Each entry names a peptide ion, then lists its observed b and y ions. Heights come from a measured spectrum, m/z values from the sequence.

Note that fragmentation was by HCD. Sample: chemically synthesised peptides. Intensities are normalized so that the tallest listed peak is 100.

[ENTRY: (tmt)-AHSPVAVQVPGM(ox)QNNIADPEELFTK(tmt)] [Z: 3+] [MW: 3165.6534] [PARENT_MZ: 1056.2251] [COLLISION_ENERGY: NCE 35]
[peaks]
263.153 2 = b3++
301.207 10 = b1
311.679 4 = b4++
361.213 19 = b5++
376.276 27 = y1
396.732 52 = b6++
438.266 23 = b2
446.266 15 = b7++
477.323 30 = y2
510.295 15 = b8++
525.298 50 = b3
559.830 3 = b9++
608.356 4 = b10++
622.351 2 = b4
624.392 31 = y3
721.419 24 = b5
737.476 19 = y4
792.457 41 = b6
866.518 14 = y5
891.525 41 = b7
995.561 5 = y6
1019.584 71 = b8
1025.012 1 = y16++
1092.614 100 = y7
1118.652 45 = b9
1207.641 16 = y8
1215.705 1 = b10
1272.726 2 = b11
1278.678 28 = y9
1391.762 5 = y10
1419.762 1 = b12
1505.805 5 = y11
1619.848 1 = y12

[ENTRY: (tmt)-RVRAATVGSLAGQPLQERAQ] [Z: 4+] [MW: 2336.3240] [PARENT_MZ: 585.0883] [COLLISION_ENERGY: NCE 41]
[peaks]
147.076 8 = y1
218.114 5 = y2
321.224 1 = b3++
328.549 1 = b7+++
347.556 3 = b8+++
372.704 1 = y6++
374.215 20 = y3
376.566 19 = b9+++
386.271 4 = b1
392.261 1 = b5++
414.261 7 = b10+++
421.230 23 = y7++
437.940 7 = b11+++
442.785 3 = b6++
456.947 5 = b12+++
492.319 5 = b7++
499.633 2 = b13+++
503.257 33 = y4
520.830 17 = b8++
564.346 100 = b9++
612.365 17 = b16+++
620.888 84 = b10++
631.316 75 = y5
656.407 39 = b11++
684.917 47 = b12++
727.392 2 = y14++
744.400 35 = y6
748.947 30 = b13++
841.453 80 = y7
1026.533 3 = y9

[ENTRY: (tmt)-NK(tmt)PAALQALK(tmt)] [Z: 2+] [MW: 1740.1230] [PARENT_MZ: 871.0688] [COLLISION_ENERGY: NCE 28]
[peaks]
344.213 10 = b1
376.276 84 = y1
560.397 28 = y3
626.893 23 = b8++
683.435 26 = b9++
688.456 22 = y4
699.466 39 = y9++
701.471 100 = b2
801.540 18 = y5
940.598 18 = b5
1040.667 99 = y8
1181.741 18 = b7
1252.778 29 = b8
1365.862 51 = b9

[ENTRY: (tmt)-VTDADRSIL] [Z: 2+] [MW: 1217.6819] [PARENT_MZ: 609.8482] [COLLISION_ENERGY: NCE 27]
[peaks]
132.102 2 = y1
245.186 4 = y2
329.239 31 = b1
430.286 4 = b2
444.243 31 = b6++
487.759 22 = b7++
488.319 45 = y4
544.301 53 = b8++
545.313 100 = b3
603.346 2 = y5
616.350 6 = b4
674.383 79 = y6
731.377 36 = b5
789.410 3 = y7
890.458 20 = y8

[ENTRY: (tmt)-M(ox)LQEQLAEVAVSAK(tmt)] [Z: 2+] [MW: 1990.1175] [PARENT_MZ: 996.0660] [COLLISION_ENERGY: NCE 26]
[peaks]
376.276 67 = y1
377.206 34 = b1
447.313 35 = y2
490.290 23 = b2
534.345 100 = y3
618.348 22 = b3
633.413 36 = y4
704.450 63 = y5
747.391 26 = b4
803.519 35 = y6
807.967 2 = y13++
875.449 23 = b5
932.561 36 = y7
988.534 68 = b6
1003.599 43 = y8
1059.571 21 = b7
1116.683 23 = y9
1188.613 22 = b8
1244.741 21 = y10
1287.682 22 = b9
1358.719 15 = b10
1373.784 17 = y11
1457.787 21 = b11
1501.842 13 = y12
1544.819 5 = b12
1614.926 11 = y13

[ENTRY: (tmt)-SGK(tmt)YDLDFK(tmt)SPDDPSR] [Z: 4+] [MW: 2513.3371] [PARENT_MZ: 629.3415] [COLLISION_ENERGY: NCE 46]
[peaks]
175.119 34 = y1
262.151 3 = y2
317.202 3 = b1
359.204 100 = y3
366.244 2 = b3++
374.224 2 = b2
474.231 5 = y4
505.290 13 = b5++
561.832 1 = b6++
619.345 9 = b7++
686.310 1 = y6
773.342 1 = y7
1009.572 2 = b5

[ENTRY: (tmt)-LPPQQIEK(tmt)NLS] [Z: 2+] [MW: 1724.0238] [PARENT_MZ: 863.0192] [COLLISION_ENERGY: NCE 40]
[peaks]
343.254 100 = b1
440.307 10 = b2
643.369 5 = y9++
690.435 27 = y4
691.896 25 = y10++
753.956 3 = b9++
793.477 5 = b5
819.477 26 = y5
932.561 18 = y6
1035.604 2 = b7
1060.620 14 = y7
1188.679 8 = y8
1285.731 15 = y9
1382.784 27 = y10

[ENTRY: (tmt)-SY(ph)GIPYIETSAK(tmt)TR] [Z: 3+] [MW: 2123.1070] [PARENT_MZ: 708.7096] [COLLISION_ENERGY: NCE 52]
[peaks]
175.119 38 = y1
276.167 9 = y2
317.202 48 = b1
446.774 2 = y6++
560.232 30 = b2
617.253 100 = b3
649.369 2 = y9++
704.462 3 = y4
730.337 55 = b4
791.494 4 = y5
827.390 2 = b5
892.541 6 = y6
990.453 4 = b6
1021.584 4 = y7
1134.668 2 = y8
1297.731 2 = y9
1394.784 2 = y10

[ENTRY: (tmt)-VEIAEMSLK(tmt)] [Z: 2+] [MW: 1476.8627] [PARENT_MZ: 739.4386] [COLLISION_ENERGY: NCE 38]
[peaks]
329.239 46 = b1
376.276 100 = y1
458.281 97 = b2
489.360 23 = y2
571.365 35 = b3
576.392 35 = y3
642.402 34 = b4
707.432 65 = y4
771.445 50 = b5
836.475 23 = y5
902.485 20 = b6
907.512 37 = y6
989.518 17 = b7
1020.596 15 = y7
1102.602 10 = b8
1149.639 26 = y8

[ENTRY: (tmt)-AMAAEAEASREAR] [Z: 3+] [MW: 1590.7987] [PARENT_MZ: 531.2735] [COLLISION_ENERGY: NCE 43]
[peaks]
175.119 60 = y1
246.156 100 = y2
266.154 3 = y4++
301.207 37 = b1
309.670 5 = y5++
345.188 59 = y6++
375.199 20 = y3
409.709 4 = y7++
432.248 51 = b2
445.228 53 = y8++
503.285 99 = b3
509.749 3 = y9++
545.268 8 = y10++
574.322 95 = b4
580.786 16 = y11++
609.311 20 = b10++
618.332 4 = y5
646.307 25 = y12++
673.832 17 = b11++
689.369 9 = y6
703.365 81 = b5
709.351 9 = b12++
774.402 28 = b6
818.411 3 = y7
889.449 5 = y8
903.444 13 = b7
974.481 2 = b8
1018.491 4 = y9
1089.528 5 = y10
1160.565 3 = y11

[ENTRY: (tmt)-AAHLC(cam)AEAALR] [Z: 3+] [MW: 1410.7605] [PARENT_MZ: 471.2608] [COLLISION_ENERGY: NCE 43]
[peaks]
175.119 22 = y1
255.155 29 = b3++
288.203 4 = y2
301.207 28 = b1
311.697 4 = b4++
359.240 4 = y3
372.244 100 = b2
391.713 7 = b5++
427.231 4 = b6++
430.277 20 = y4
491.753 5 = b7++
509.303 53 = b3
559.320 13 = y5
622.387 6 = b4
630.357 23 = y6
790.388 26 = y7
903.472 7 = y8

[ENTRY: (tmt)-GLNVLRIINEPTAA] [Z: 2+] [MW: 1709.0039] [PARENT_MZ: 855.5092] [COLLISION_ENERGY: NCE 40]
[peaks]
161.092 11 = y2
262.140 13 = y3
287.192 41 = b1
359.193 39 = y4
400.276 17 = b2
514.319 69 = b3
554.874 18 = b8++
611.895 36 = b9++
613.387 100 = b4
676.417 56 = b10++
724.943 27 = b11++
726.471 40 = b5
775.467 10 = b12++
1097.631 9 = y10
1196.700 17 = y11
1222.783 8 = b9
1310.743 14 = y12
1351.826 20 = b10

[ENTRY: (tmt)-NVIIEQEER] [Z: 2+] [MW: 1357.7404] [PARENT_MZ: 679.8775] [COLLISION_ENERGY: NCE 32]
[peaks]
175.119 71 = y1
304.162 87 = y2
344.213 55 = b1
433.204 5 = y3
443.282 74 = b2
556.366 100 = b3
561.263 39 = y4
669.450 86 = b4
690.305 19 = y5
798.492 79 = b5
803.389 36 = y6
916.473 58 = y7
926.551 33 = b6
1015.542 39 = y8
1055.593 54 = b7
1184.636 32 = b8